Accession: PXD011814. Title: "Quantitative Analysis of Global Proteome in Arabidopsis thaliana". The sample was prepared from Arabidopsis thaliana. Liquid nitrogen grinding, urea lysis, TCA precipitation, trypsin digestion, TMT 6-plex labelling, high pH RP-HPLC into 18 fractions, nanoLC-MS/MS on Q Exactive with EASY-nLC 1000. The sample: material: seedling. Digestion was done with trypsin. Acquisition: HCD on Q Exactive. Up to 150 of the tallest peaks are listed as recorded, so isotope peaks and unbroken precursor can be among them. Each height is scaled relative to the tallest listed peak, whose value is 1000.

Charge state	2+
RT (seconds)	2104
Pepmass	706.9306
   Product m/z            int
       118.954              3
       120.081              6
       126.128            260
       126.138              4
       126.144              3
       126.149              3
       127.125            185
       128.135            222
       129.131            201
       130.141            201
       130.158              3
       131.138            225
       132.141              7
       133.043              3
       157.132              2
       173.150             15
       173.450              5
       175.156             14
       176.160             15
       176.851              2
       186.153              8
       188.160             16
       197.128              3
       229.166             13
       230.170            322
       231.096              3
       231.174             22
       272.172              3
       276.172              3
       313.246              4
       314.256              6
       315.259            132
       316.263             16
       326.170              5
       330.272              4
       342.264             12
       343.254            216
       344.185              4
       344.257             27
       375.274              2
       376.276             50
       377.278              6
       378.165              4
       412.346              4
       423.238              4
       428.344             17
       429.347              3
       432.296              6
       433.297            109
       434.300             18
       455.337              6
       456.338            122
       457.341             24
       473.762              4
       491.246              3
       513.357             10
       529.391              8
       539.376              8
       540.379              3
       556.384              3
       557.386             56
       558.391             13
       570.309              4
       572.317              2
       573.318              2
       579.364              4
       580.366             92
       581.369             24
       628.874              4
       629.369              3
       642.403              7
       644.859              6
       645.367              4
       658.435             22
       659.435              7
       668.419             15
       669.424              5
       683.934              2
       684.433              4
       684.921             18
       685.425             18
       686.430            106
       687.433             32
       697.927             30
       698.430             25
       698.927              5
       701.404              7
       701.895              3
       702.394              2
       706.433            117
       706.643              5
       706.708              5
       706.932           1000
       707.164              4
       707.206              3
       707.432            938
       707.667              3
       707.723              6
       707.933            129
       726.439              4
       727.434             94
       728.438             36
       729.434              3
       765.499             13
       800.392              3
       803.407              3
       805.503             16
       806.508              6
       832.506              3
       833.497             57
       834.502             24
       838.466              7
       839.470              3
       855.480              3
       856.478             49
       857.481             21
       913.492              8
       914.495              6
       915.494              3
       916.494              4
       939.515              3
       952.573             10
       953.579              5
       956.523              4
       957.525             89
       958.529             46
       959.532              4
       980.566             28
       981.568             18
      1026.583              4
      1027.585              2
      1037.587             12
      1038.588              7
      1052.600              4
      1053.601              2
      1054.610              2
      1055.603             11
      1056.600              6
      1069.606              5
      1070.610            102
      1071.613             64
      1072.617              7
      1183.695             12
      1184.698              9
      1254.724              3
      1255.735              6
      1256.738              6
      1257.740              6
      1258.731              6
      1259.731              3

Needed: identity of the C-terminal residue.
Lysine, written K.

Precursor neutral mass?
By the relation M = (m/z − 1.00728) × 2, M is 1411.847 Da.

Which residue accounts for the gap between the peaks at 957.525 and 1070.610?
That is a gap of 113.085, so it matches leucine or isoleucine (L/I) (residue mass 113.084).

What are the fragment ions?
376.276: y1, 433.297: y2, 580.366: y3, 727.434: y4, 856.478: y5, 957.525: y6, 1070.610: y7, 343.254: b1, 456.338: b2, 557.386: b3, 686.430: b4, 833.497: b5, 980.566: b6, 1037.587: b7, 838.466: y5-H2O, 939.515: y6-H2O, 1052.600: y7-H2O, 539.376: b3-H2O, 668.419: b4-H2O, 315.259: a1, 428.344: a2, 529.391: a3, 658.435: a4, 805.503: a5, 952.573: a6, 697.927: parent-H2O^2, 706.932: parent^2, 231.096: TE internal, 378.165: TEF internal, 120.081: imm. F, 230.170: intact tag, 126.128: reporter ion, 127.125: reporter ion, 128.135: reporter ion, 129.131: reporter ion, 130.141: reporter ion, 131.138: reporter ion, 132.141: reporter ion isotope, 231.174: intact tag isotope, 316.263: a1 isotope, 344.257: b1 isotope, 377.278: y1 isotope, 429.347: a2 isotope, 434.300: y2 isotope, 457.341: b2 isotope, 540.379: b3-H2O isotope, 558.391: b3 isotope, 581.369: y3 isotope, 659.435: a4 isotope, 669.424: b4-H2O isotope, 687.433: b4 isotope, 698.430: parent-H2O^2 isotope, 698.927: parent-H2O^2 2nd isotope, 707.432: parent^2 isotope, 707.933: parent^2 2nd isotope, 728.438: y4 isotope, 806.508: a5 isotope, 834.502: b5 isotope, 839.470: y5-H2O isotope, 857.481: y5 isotope, 953.579: a6 isotope, 958.529: y6 isotope, 959.532: y6 2nd isotope, 981.568: b6 isotope, 1038.588: b7 isotope, 1053.601: y7-H2O isotope, 1054.610: y7-H2O 2nd isotope, 1071.613: y7 isotope, 1072.617: y7 2nd isotope

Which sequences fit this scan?
(tmt)-ILTEFFGK(tmt)
How sure: 99%

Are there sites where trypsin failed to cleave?
No missed cleavages.